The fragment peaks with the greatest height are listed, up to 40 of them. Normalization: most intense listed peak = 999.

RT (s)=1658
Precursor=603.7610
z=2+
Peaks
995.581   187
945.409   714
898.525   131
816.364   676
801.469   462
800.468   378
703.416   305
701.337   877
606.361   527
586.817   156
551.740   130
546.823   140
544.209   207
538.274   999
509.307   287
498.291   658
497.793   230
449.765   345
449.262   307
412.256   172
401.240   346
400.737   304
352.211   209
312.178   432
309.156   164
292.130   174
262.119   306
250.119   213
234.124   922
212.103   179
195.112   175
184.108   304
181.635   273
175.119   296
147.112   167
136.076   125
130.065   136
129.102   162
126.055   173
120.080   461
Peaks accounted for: imm. F = 120.080, imm. Y = 136.076, y1+ = 175.119, a2+ = 234.124, b2+ = 262.119, y2+ = 312.178, y4+ = 538.274, y5+ = 701.337, y6+ = 816.364, y7+ = 945.409
Match: NFEDYPEHR (high, 99%)
Modified residues: none
Elemental formula: C53H71N15O18
Monoisotopic mass: 1205.5102 Da
Backbone bonds with an ion: 6 of 8
Likely also present: NPPPPPPPPPAK [z=2] - y1+ = 147.112, b2+ = 212.103, b3+ = 309.156, y4+ = 412.256, y5+ = 509.307, y6+ = 606.361, y7+ = 703.416, y8+ = 800.468

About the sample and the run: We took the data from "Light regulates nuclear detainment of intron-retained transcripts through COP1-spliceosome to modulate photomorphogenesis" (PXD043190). The sample comes from Arabidopsis thaliana. Experimental condition: genotype: DCS3 overexpression (HA tag); treatment: immunoprecipitation bait DCS3 (HA tag). Proteins were subjected to digestion with trypsin. How were the spectra acquired? On Orbitrap Fusion, using HCD.